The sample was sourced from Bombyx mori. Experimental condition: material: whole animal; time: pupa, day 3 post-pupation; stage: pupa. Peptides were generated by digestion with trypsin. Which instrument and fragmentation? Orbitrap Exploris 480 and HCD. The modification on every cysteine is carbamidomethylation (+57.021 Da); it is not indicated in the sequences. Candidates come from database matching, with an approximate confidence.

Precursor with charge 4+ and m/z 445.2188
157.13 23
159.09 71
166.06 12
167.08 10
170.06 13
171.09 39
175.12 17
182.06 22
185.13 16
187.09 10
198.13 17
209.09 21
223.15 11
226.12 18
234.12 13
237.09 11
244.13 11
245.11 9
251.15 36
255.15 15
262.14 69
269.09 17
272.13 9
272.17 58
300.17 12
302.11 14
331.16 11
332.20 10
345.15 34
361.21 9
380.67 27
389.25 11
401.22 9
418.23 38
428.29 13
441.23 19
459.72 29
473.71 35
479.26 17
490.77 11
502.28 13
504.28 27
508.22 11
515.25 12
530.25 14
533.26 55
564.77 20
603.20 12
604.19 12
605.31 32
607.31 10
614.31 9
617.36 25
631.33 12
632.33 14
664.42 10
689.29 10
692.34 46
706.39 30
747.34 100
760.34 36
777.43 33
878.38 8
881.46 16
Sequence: LHEDGHAWLSVDGVDK (0.99)
Formula: C78H116N22O26
Calculated mass: 1776.8431 Da
Mass error: +1.7 ppm
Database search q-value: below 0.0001
Ion assignments: 159.09 Imm-W; 223.15 a2; 244.13 y2-H2O; 245.11 y2-NH3; 251.15 b2; 262.14 y2; 272.13 internal VDG; 345.15 b6^2; 361.21 y3; 380.67 b7^2; 418.23 y4; 473.71 b8^2; 515.25 y5-H2O; 530.25 b9^2; 533.26 y5; 564.77 b10-H2O^2; 614.31 y6-H2O; 632.33 y6; 760.34 b7